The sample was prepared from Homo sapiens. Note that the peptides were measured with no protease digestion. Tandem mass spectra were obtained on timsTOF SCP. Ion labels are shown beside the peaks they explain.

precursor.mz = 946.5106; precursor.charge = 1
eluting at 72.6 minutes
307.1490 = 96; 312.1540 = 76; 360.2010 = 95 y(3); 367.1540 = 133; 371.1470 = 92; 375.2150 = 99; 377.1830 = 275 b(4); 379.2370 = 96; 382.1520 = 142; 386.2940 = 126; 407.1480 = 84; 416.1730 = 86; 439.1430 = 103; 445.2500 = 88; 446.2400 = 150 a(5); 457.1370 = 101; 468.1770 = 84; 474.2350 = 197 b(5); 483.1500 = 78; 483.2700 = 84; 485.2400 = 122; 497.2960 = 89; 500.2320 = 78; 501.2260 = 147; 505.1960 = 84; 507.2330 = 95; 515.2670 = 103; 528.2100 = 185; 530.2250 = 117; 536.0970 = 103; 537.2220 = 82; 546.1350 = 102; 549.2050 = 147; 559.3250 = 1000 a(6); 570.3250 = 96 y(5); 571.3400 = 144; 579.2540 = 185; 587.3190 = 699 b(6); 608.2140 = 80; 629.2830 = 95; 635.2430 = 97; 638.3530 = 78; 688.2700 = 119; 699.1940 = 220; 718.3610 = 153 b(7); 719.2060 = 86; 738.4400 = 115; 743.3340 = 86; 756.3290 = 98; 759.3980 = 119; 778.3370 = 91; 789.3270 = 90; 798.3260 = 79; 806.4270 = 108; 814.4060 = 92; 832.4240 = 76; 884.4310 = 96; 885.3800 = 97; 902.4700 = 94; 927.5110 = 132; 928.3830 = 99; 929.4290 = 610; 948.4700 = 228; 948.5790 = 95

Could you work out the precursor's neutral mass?
First m/z − 1.00728, then × 1: 945.503 Da.

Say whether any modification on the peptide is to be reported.
Yes, it carries cyclisation to pyroglutamate on the N-terminus.

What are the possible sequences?
[Gln->pyro-Glu]-QPPAPIMPL - very high, 99%

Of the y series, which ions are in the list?
y3 and y5.

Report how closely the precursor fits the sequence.
The error is +4.2 ppm, given a calculated m/z of 946.5067.